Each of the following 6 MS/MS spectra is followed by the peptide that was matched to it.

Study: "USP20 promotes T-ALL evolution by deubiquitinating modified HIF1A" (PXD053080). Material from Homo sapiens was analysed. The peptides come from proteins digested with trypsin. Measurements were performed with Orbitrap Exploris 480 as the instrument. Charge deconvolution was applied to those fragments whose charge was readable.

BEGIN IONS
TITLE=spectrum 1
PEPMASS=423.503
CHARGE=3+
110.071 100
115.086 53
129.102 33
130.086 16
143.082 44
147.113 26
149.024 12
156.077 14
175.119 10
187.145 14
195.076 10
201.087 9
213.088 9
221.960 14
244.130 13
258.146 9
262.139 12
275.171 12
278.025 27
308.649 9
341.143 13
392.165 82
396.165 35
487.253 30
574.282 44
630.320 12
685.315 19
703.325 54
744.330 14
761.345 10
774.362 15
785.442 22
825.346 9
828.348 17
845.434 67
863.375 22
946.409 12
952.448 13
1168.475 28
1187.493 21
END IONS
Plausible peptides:
- EEM(ox)DDQDKDK 0.90
Molecular formula: C48H77N13O25S | Theoretical neutral mass: 1267.4874 Da | Backbone bonds with an ion: 3 of 9
Marked peaks:
- 129.102: y1-H2O
- 130.086: y1-NH3
- 147.113: y1
- 244.130: y2-H2O
- 262.139: y2
- 308.649: y5-NH3^2
- 487.253: y4-H2O
- 863.375: y7
- 946.409: y8-CH4SO

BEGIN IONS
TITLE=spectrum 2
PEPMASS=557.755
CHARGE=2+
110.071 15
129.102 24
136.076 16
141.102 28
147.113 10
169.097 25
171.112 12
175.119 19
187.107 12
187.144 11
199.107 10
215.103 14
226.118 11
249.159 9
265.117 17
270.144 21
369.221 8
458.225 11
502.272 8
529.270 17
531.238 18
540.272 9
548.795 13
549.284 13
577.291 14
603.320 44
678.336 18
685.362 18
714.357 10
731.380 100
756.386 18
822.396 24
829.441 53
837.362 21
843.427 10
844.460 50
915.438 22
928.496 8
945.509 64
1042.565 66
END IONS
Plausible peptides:
- EYGSTSSIDR 0.90
Molecular formula: C45H71N13O20 | Theoretical neutral mass: 1113.4938 Da | Backbone bonds with an ion: 4 of 9
Marked peaks:
- 136.076: immonium Y
- 175.119: y1
- 265.117: a2
- 577.291: y5
- 678.336: y6
- 822.396: y8

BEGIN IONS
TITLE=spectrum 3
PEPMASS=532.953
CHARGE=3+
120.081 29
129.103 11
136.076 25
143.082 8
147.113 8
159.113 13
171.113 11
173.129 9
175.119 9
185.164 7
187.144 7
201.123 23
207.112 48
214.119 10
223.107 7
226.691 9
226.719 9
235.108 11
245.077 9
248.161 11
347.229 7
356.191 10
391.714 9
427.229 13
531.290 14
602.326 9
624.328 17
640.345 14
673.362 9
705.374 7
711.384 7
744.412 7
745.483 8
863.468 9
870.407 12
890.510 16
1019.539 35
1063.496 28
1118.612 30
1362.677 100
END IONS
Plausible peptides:
- AAAAAAAAAAAAAAAGAGAGAK 0.99
Molecular formula: C66H113N23O23 | Theoretical neutral mass: 1595.8380 Da | Backbone bonds with an ion: 11 of 21
Marked peaks:
- 129.103: y1-H2O
- 143.082: b2
- 147.113: y1
- 201.123: y2-NH3
- 214.119: b3
- 356.191: b5
- 427.229: b6
- 531.290: y7
- 602.326: y8
- 640.345: b9
- 673.362: y9
- 711.384: b10
- 744.412: y10

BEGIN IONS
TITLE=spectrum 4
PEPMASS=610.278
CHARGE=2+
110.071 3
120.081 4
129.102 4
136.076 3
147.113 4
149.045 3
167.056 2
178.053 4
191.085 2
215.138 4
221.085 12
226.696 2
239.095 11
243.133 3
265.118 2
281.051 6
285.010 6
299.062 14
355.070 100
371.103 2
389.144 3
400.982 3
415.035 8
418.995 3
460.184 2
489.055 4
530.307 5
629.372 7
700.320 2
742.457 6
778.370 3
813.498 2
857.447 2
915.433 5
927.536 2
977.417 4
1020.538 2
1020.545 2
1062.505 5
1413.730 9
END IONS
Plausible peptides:
- LENYYMVC(cam)K 0.90
Molecular formula: C54H82N12O16S2 | Theoretical neutral mass: 1218.5413 Da | Backbone bonds with an ion: 3 of 8
Marked peaks:
- 129.102: y1-H2O
- 136.076: immonium Y
- 147.113: y1
- 215.138: a2
- 243.133: b2
- 700.320: y5
- 977.417: y7

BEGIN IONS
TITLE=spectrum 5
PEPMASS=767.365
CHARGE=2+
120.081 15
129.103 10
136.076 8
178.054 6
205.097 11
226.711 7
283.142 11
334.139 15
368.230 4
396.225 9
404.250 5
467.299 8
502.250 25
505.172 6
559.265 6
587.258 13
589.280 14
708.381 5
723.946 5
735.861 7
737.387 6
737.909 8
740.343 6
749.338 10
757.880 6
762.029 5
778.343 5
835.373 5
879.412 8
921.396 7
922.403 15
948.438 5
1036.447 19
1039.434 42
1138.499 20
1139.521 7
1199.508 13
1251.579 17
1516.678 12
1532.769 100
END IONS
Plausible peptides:
- GPQLVC(cam)TGSDDGTVK 0.90
Molecular formula: C62H104N18O25S | Theoretical neutral mass: 1532.7141 Da | Backbone bonds with an ion: 6 of 14
Marked peaks:
- 129.103: y1-H2O
- 283.142: b3
- 368.230: a4
- 396.225: b4
- 404.250: y4
- 502.250: y5-NH3
- 778.343: y8
- 879.412: y9
- 1039.434: y10
- 1138.499: y11
- 1251.579: y12

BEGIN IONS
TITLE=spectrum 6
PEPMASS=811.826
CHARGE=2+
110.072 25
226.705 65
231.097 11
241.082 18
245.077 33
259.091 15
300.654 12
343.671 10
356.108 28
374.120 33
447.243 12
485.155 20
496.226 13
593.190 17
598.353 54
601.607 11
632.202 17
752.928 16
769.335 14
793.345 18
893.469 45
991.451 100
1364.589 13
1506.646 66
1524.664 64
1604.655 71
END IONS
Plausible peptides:
- DEEEEEEEEKAEK 0.90
Molecular formula: C64H99N15O34 | Theoretical neutral mass: 1621.6479 Da | Backbone bonds with an ion: 3 of 12
Marked peaks:
- 245.077: b2
- 356.108: b3-H2O
- 374.120: b3
- 485.155: b4-H2O
- 496.226: y8^2
- 632.202: b5
- 991.451: y8